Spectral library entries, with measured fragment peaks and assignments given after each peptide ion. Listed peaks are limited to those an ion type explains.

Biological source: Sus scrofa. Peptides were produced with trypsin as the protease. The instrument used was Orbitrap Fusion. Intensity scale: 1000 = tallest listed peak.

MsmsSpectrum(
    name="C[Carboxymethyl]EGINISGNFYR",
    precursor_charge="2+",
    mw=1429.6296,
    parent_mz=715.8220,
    m_z=[134.027,136.076,175.118,263.069,273.054,285.155,291.064,330.075,338.182,348.086,433.175,461.172,485.250,558.187,575.212,599.293,656.315,670.291,688.299,743.347,856.431,953.443,970.473,1083.551,1123.550,1140.577],
    h=[44,28,46,173,43,49,221,89,32,429,156,80,32,72,65,36,245,39,36,999,316,75,1000,66,27,271],
    ann=["a1","immonium Y","y1","a2","b2-H2O","GIN internal","b2","b3-H2O","y2","b3","a4","b4","y3","b5-NH3","b5","y4","y5","b6-H2O","b6","y6","y7","y8-NH3","y8","y9","y10-NH3","y10"]
)
Chance of being right: 99%

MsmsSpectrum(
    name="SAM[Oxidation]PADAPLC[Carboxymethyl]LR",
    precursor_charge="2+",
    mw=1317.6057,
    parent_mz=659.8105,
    m_z=[175.119,306.112,507.259,580.778,627.816,642.332,730.392,845.422,916.453,1013.508],
    h=[83,92,196,131,97,46,245,144,85,1000],
    ann=["y1","b3","y9^2","y10^2","prec-CH4SO^2","y5-NH3","y6","y7","y8","y9"]
)
Chance of being right: 99%

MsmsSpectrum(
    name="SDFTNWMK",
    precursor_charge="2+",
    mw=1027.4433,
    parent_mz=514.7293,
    m_z=[120.080,129.101,130.085,147.112,159.091,175.070,203.065,278.152,301.129,363.166,402.177,404.693,413.699,464.232,505.717,578.274,679.323,808.380,809.376,826.391,941.421],
    h=[1000,233,134,246,76,374,444,183,71,85,147,86,91,179,63,370,774,59,60,765,95],
    ann=["immonium F","y1-H2O","y1-NH3","y1","immonium W","a2","b2","y2","NW internal","FTN internal","TNW internal","y6-H2O^2","y6^2","y3","prec-H2O^2","y4","y5","y6-H2O","y6-H2O iso1","y6","y7"]
)
Chance of being right: 99%

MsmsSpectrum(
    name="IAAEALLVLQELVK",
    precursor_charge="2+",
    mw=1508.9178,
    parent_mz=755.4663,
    m_z=[157.133,185.128,256.165,272.124,343.161,357.216,385.211,456.246,488.305,569.330,616.366,682.410,729.454,781.474,828.522,941.603,1054.687,1125.727,1254.754,1325.795],
    h=[274,342,207,365,156,134,190,474,148,382,298,242,683,155,1000,884,586,511,252,353],
    ann=["a2","b2","b3","AAE internal","AAEA internal","a4","b4","b5","y4","b6","y5","b7","y6","b8","y7","y8","y9","y10","y11","y12"]
)
Chance of being right: 99%

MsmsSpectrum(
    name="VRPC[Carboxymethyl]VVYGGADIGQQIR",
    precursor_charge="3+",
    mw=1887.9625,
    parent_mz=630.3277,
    m_z=[175.118,244.093,288.203,301.115,544.321,601.342,613.312,684.384,712.382,714.417,829.452,875.442,932.464,957.506,989.489,1014.531,1175.553],
    h=[170,167,161,127,116,1000,275,115,678,289,429,177,139,134,195,300,503],
    ann=["y1","GAD internal","y2","GGAD internal","y4","y5","b5","a6","b6","y6","y7","b7","b8","y9","b9","y10","b11"]
)
Chance of being right: 99%